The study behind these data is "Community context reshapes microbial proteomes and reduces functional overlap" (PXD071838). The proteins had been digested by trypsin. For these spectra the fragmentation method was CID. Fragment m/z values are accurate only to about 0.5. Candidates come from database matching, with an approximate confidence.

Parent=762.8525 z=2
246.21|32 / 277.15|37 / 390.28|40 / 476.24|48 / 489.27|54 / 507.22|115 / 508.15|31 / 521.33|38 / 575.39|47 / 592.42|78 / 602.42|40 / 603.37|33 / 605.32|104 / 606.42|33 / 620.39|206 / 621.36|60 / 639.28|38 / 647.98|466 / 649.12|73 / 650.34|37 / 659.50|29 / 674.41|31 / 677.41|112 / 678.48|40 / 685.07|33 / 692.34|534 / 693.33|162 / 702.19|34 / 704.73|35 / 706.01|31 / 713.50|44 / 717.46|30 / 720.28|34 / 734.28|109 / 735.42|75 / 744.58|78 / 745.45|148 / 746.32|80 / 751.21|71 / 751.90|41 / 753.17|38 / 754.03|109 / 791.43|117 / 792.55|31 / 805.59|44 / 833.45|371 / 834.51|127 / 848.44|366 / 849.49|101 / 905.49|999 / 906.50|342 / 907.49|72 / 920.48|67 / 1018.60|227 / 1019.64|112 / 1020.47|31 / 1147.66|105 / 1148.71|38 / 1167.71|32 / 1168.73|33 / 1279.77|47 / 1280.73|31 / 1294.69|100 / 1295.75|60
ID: VMFEIGGVSEDDAR
Confidence: high, 99%
PTMs: none
Elemental formula: C64H101N17O24S
Calculated monoisotopic mass: 1523.6926 Da
Precursor error: -1.4 ppm
Protein match: Large ribosomal subunit protein uL16 (rplP, A0A1M5ZRV6)
Neutral mass: 1523.690 Da
Stretches of unproven order: A13-R14
Assigned peaks: 246.21 = y(2), 476.24 = y(4), 605.32 = y(5), 692.34 = y(6), 791.43 = y(7), 848.44 = y(8), 905.49 = y(9), 1018.60 = y(10), 1147.66 = y(11), 1294.69 = y(12), 647.98 = y(12)²⁺, 713.50 = y(13)²⁺, 507.22 = b(4), 620.39 = b(5), 677.41 = b(6), 734.28 = b(7), 833.45 = b(8), 920.48 = b(9), 1279.77 = b(12), 674.41 = y(6)-H2O, 489.27 = b(4)-H2O, 602.42 = b(5)-H2O, 659.50 = b(6)-H2O, 592.42 = a(5), 805.59 = a(8), 754.03 = precursor-H2O²⁺, 508.15 = b(4) M+1, 606.42 = y(5) M+1, 621.36 = b(5) M+1, 678.48 = b(6) M+1, 693.33 = y(6) M+1, 792.55 = y(7) M+1, 834.51 = b(8) M+1, 849.49 = y(8) M+1, 906.50 = y(9) M+1, 1019.64 = y(10) M+1, 1148.71 = y(11) M+1, 1280.73 = b(12) M+1, 1295.75 = y(12) M+1